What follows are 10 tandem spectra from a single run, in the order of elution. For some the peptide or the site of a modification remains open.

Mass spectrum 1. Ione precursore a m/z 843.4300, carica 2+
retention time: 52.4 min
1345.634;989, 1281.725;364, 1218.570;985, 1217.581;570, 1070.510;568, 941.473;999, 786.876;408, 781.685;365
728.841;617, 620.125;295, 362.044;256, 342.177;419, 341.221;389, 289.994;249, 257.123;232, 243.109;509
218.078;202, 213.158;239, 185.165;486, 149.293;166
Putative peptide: LVQQFESASTRYEK
Posterior probability: 90%
Alternative assignments: none close
Modifications: none
Formula: C74H116N20O25
Protein: Vitellogenin-6 (vit-6, P18948)
Residues: 523-536
Interpreted peaks:
1345.634;989 <y11+>, 1281.725;364 <?>, 1218.570;985 <?>, 1217.581;570 <y10+>, 1070.510;568 <y9+>, 941.473;999 <y8+>, 786.876;408 <y13++>, 781.685;365 <?>
728.841;617 <y12-NH3++>, 620.125;295 <?>, 362.044;256 <?>, 342.177;419 <?>, 341.221;389 <b3+>, 289.994;249 <?>, 257.123;232 <int. QQ>, 243.109;509 <?>
218.078;202 <?>, 213.158;239 <b2+>, 185.165;486 <a2+>, 149.293;166 <?>

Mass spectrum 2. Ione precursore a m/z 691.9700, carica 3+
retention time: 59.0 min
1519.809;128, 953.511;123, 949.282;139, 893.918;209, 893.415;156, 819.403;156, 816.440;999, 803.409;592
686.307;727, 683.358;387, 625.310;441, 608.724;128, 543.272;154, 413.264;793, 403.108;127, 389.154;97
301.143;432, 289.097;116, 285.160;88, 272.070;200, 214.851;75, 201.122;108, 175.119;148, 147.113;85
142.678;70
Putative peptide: QC(cam)MC(cam)EVQGQHPC(cam)TGLLR
Posterior probability: 90%
Alternative assignments: none close
Modifications: carbamidomethylation on C2, carbamidomethylation on C4 and carbamidomethylation on C12
Formula: C82H136N28O27S4
Protein: Small ribosomal subunit protein mS25 (mrps-25, Q9N361)
Residues: 138-154
Interpreted peaks:
1519.809;128 <?>, 953.511;123 <?>, 949.282;139 <?>, 893.918;209 <y15++ iso1>, 893.415;156 <y15++>, 819.403;156 <?>, 816.440;999 <y7+>, 803.409;592 <?>
686.307;727 <precursor-NH3+++>, 683.358;387 <y12++>, 625.310;441 <y11-NH3++>, 608.724;128 <?>, 543.272;154 <?>, 413.264;793 <?>, 403.108;127 <b3-NH3+>, 389.154;97 <?>
301.143;432 <?>, 289.097;116 <b2+>, 285.160;88 <?>, 272.070;200 <b2-NH3+>, 214.851;75 <?>, 201.122;108 <?>, 175.119;148 <y1+>, 147.113;85 <?>
142.678;70 <?>

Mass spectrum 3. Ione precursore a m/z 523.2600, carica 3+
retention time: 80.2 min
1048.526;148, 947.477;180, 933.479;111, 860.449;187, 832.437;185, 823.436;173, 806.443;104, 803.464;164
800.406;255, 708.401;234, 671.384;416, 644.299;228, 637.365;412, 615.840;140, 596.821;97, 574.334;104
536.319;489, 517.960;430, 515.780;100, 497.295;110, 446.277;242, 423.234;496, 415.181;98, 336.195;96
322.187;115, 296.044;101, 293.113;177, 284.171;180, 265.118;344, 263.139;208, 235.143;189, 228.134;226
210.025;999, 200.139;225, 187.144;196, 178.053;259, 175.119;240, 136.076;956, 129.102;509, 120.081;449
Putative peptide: YENLTFGVC(cam)SIHK
Posterior probability: 90%
Alternative assignments: none close
Modifications: carbamidomethylation on C9
Formula: C70H106N18O21S
Protein: 2-methoxy-6-polyprenyl-1,4-benzoquinol methylase, mitochondrial (coq-5, P34666)
Residues: 267-279
Interpreted peaks:
1048.526;148 <y9+>, 947.477;180 <y8+>, 933.479;111 <?>, 860.449;187 <?>, 832.437;185 <?>, 823.436;173 <?>, 806.443;104 <?>, 803.464;164 <?>
800.406;255 <y7+>, 708.401;234 <?>, 671.384;416 <?>, 644.299;228 <?>, 637.365;412 <?>, 615.840;140 <?>, 596.821;97 <?>, 574.334;104 <?>
536.319;489 <?>, 517.960;430 <?>, 515.780;100 <?>, 497.295;110 <?>, 446.277;242 <?>, 423.234;496 <?>, 415.181;98 <?>, 336.195;96 <?>
322.187;115 <?>, 296.044;101 <?>, 293.113;177 <b2+>, 284.171;180 <y2+>, 265.118;344 <a2+>, 263.139;208 <?>, 235.143;189 <?>, 228.134;226 <?>
210.025;999 <?>, 200.139;225 <?>, 187.144;196 <?>, 178.053;259 <?>, 175.119;240 <?>, 136.076;956 <imm Y>, 129.102;509 <y1-H2O+>, 120.081;449 <imm F>
Probable second peptide in the scan: KVFAPTTDATITFR, charge 3, m/z 523.29; its peaks: y1+ 175.12, y2+ 322.19, y3+ 423.23, b4+ 446.28, y4+ 536.32, y5+ 637.37, y6+ 708.40, y7+ 823.44, b8+ 860.45

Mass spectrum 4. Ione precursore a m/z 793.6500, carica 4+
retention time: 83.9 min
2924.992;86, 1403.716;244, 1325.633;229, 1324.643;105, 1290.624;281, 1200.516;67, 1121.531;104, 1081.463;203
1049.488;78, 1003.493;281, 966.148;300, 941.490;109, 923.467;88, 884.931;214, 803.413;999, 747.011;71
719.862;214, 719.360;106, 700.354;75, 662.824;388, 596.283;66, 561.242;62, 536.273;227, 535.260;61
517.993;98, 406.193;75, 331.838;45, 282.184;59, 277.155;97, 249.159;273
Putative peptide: YLEANDRIESVLYPALPSHPQHEVHEK
Posterior probability: 90%
Alternative assignments: none close
Modifications: none
Formula: C142H215N39O44
Protein: Putative cystathionine gamma-lyase 2 (cth-2, P55216)
Residues: 270-296
Interpreted peaks:
2924.992;86 <?>, 1403.716;244 <b12+>, 1325.633;229 <?>, 1324.643;105 <y11+>, 1290.624;281 <b11+>, 1200.516;67 <?>, 1121.531;104 <?>, 1081.463;203 <?>
1049.488;78 <?>, 1003.493;281 <y8+>, 966.148;300 <b25+++>, 941.490;109 <y16++>, 923.467;88 <?>, 884.931;214 <y15++>, 803.413;999 <y14++>, 747.011;71 <?>
719.862;214 <?>, 719.360;106 <y12++>, 700.354;75 <?>, 662.824;388 <y11++>, 596.283;66 <b10++>, 561.242;62 <?>, 536.273;227 <?>, 535.260;61 <?>
517.993;98 <?>, 406.193;75 <b3+>, 331.838;45 <?>, 282.184;59 <?>, 277.155;97 <b2+>, 249.159;273 <a2+>

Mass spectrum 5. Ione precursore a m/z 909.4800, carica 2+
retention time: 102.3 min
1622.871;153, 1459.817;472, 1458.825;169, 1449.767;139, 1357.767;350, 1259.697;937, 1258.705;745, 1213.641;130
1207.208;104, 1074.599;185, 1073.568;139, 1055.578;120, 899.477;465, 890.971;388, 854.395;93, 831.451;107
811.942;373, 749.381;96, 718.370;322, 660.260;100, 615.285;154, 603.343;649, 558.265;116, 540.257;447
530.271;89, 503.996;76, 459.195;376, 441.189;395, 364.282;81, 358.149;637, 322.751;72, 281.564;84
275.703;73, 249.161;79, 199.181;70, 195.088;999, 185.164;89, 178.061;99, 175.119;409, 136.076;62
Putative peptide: GHYTVGKELIDTTLDR
Posterior probability: 50%
Alternative assignments: GHYTVGKEIIDTTLDR (35%)
Mass alone cannot separate the I and L versions.
Interpreted peaks, assuming the first:
1622.871;153 <?>, 1459.817;472 <?>, 1458.825;169 <?>, 1449.767;139 <?>, 1357.767;350 <?>, 1259.697;937 <?>, 1258.705;745 <?>, 1213.641;130 <?>
1207.208;104 <?>, 1074.599;185 <?>, 1073.568;139 <?>, 1055.578;120 <?>, 899.477;465 <?>, 890.971;388 <?>, 854.395;93 <?>, 831.451;107 <?>
811.942;373 <?>, 749.381;96 <?>, 718.370;322 <?>, 660.260;100 <?>, 615.285;154 <b6+>, 603.343;649 <?>, 558.265;116 <b5+>, 540.257;447 <b5-H2O+>
530.271;89 <a5+>, 503.996;76 <?>, 459.195;376 <b4+>, 441.189;395 <b4-H2O+>, 364.282;81 <?>, 358.149;637 <b3+>, 322.751;72 <?>, 281.564;84 <?>
275.703;73 <?>, 249.161;79 <?>, 199.181;70 <?>, 195.088;999 <b2+>, 185.164;89 <?>, 178.061;99 <?>, 175.119;409 <y1+>, 136.076;62 <imm Y>

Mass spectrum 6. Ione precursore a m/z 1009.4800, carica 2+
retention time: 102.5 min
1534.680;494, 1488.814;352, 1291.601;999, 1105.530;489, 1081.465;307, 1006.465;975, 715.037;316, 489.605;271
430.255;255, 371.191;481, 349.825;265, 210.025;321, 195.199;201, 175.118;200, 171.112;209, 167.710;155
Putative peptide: GIEALNEGEVTEETEEIR
Posterior probability: 90%
Alternative assignments: none close
Modifications: none
Formula: C83H136N22O36
Protein: Bublin coiled-coil protein (bbln-1, Q18012)
Residues: 30-47
Interpreted peaks:
1534.680;494 <y13+>, 1488.814;352 <?>, 1291.601;999 <y11+>, 1105.530;489 <y9+>, 1081.465;307 <?>, 1006.465;975 <y8+>, 715.037;316 <?>, 489.605;271 <?>
430.255;255 <?>, 371.191;481 <b4+>, 349.825;265 <?>, 210.025;321 <?>, 195.199;201 <?>, 175.118;200 <y1+>, 171.112;209 <b2+>, 167.710;155 <?>

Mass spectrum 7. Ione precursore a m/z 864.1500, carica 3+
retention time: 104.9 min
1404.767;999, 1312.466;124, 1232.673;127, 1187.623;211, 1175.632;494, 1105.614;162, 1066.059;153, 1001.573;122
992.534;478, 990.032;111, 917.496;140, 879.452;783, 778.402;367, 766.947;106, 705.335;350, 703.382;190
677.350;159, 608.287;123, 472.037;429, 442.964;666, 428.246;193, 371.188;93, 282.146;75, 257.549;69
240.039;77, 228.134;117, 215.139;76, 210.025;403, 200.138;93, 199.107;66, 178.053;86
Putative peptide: KLFAEVEVAAKPTTLITTNTSSLR
Posterior probability: 90%
Alternative assignments: none close
Modifications: none
Formula: C115H196N30O37
Protein: Probable 3-hydroxyacyl-CoA dehydrogenase B0272.3 (B0272.3, P41938)
Residues: 124-147
Interpreted peaks:
1404.767;999 <y13+>, 1312.466;124 <?>, 1232.673;127 <?>, 1187.623;211 <?>, 1175.632;494 <?>, 1105.614;162 <y10+>, 1066.059;153 <?>, 1001.573;122 <y19++>
992.534;478 <y9+>, 990.032;111 <?>, 917.496;140 <?>, 879.452;783 <y8+>, 778.402;367 <y7+>, 766.947;106 <y14++>, 705.335;350 <?>, 703.382;190 <?>
677.350;159 <y6+>, 608.287;123 <?>, 472.037;429 <?>, 442.964;666 <?>, 428.246;193 <?>, 371.188;93 <?>, 282.146;75 <?>, 257.549;69 <?>
240.039;77 <?>, 228.134;117 <?>, 215.139;76 <int. TL>, 210.025;403 <?>, 200.138;93 <int. AK>, 199.107;66 <int. PT>, 178.053;86 <?>

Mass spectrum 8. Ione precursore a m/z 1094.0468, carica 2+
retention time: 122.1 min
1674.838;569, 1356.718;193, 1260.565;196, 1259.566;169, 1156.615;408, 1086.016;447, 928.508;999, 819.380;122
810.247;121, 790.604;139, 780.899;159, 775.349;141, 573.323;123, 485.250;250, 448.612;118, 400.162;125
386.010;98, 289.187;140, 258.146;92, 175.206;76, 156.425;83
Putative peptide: MPNGIGC(cam)TTVLDPSEAALAAAK
Posterior probability: 90%
Alternative assignments: none close
Modifications: carbamidomethylation on C7
Formula: C92H155N25O32S2
Protein: Probable multifunctional protein ADE2 (paic-1, Q10457)
Residues: 370-391
Interpreted peaks:
1674.838;569 <y17+>, 1356.718;193 <y14+>, 1260.565;196 <b12+ iso1>, 1259.566;169 <b12+>, 1156.615;408 <y12+>, 1086.016;447 <?>, 928.508;999 <y10+>, 819.380;122 <?>
810.247;121 <?>, 790.604;139 <?>, 780.899;159 <?>, 775.349;141 <?>, 573.323;123 <?>, 485.250;250 <?>, 448.612;118 <?>, 400.162;125 <b4+>
386.010;98 <?>, 289.187;140 <y3+>, 258.146;92 <?>, 175.206;76 <?>, 156.425;83 <?>

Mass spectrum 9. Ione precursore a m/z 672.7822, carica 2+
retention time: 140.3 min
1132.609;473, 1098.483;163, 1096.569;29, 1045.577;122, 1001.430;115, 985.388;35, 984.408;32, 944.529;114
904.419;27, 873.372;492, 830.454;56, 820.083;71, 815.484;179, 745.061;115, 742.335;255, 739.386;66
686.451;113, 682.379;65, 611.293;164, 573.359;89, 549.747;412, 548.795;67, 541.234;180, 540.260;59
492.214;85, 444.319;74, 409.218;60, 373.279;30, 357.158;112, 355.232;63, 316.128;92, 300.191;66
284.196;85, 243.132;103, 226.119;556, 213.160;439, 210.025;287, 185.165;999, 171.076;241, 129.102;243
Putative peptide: DMPQMMAMFSR
Posterior probability: 99%
Alternative assignments: none close
Modifications: none
Formula: C55H89N15O16S4
Protein: UDP-glucuronosyltransferase (ugt-61, O16276)
Residues: 102-112
Interpreted peaks:
1132.609;473 <?>, 1098.483;163 <y9+>, 1096.569;29 <?>, 1045.577;122 <?>, 1001.430;115 <y8+>, 985.388;35 <?>, 984.408;32 <y8-NH3+>, 944.529;114 <?>
904.419;27 <?>, 873.372;492 <y7+>, 830.454;56 <?>, 820.083;71 <?>, 815.484;179 <?>, 745.061;115 <?>, 742.335;255 <y6+>, 739.386;66 <?>
686.451;113 <?>, 682.379;65 <?>, 611.293;164 <y5+>, 573.359;89 <?>, 549.747;412 <y9++>, 548.795;67 <?>, 541.234;180 <y9-NH3++>, 540.260;59 <y4+>
492.214;85 <y8-H2O++>, 444.319;74 <?>, 409.218;60 <y3+>, 373.279;30 <?>, 357.158;112 <int. MPQ>, 355.232;63 <?>, 316.128;92 <a3+>, 300.191;66 <?>
284.196;85 <?>, 243.132;103 <?>, 226.119;556 <?>, 213.160;439 <?>, 210.025;287 <?>, 185.165;999 <?>, 171.076;241 <?>, 129.102;243 <?>
Probable second peptide in the scan: VLSTEEIEALLK, charge 2, m/z 672.88; its peaks: b2+ 213.16, b3+ 300.19, y3+ 373.28, y4+ 444.32, y5+ 573.36, y7+ 815.48, y8+ 944.53, y9+ 1045.58, y10+ 1132.61

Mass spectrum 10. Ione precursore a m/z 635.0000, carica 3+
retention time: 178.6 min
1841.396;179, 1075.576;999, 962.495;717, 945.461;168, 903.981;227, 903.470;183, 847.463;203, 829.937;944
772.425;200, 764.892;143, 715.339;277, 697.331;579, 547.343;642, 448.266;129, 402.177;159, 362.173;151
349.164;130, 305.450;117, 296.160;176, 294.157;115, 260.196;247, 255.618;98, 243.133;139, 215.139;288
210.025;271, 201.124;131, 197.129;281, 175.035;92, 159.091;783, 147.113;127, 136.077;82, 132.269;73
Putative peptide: EIATNWIIDNWSTVLK
Posterior probability: 99%
Alternative assignments: none close
Modifications: none
Formula: C88H135N21O26
Protein: Aminopeptidase-like protein AC3.5 (AC3.5, Q17405)
Residues: 984-999
Interpreted peaks:
1841.396;179 <?>, 1075.576;999 <y9+>, 962.495;717 <y8+>, 945.461;168 <y8-NH3+>, 903.981;227 <?>, 903.470;183 <?>, 847.463;203 <y7+>, 829.937;944 <?>
772.425;200 <?>, 764.892;143 <?>, 715.339;277 <b6+>, 697.331;579 <b6-H2O+>, 547.343;642 <y5+>, 448.266;129 <?>, 402.177;159 <int. TNW>, 362.173;151 <?>
349.164;130 <?>, 305.450;117 <?>, 296.160;176 <b3-H2O+>, 294.157;115 <?>, 260.196;247 <y2+>, 255.618;98 <?>, 243.133;139 <b2+>, 215.139;288 <a2+>
210.025;271 <?>, 201.124;131 <int. TV>, 197.129;281 <?>, 175.035;92 <?>, 159.091;783 <imm W>, 147.113;127 <y1+>, 136.077;82 <?>, 132.269;73 <?>

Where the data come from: Organism of origin: Caenorhabditis elegans. The study asks whether mild iron depletion, through frataxin silencing or the iron chelator bipyridine, protects C. elegans against hypoxia-, age- and proteotoxicity-induced neuromuscular decline, possibly by counteracting ferroptosis. Proteomics of worm lysates was used to examine the mechanism. Sample details: material: whole worms; extract: tryptic digest of worm lysate. Proteolysis was carried out with trypsin. Data acquired on Q Exactive.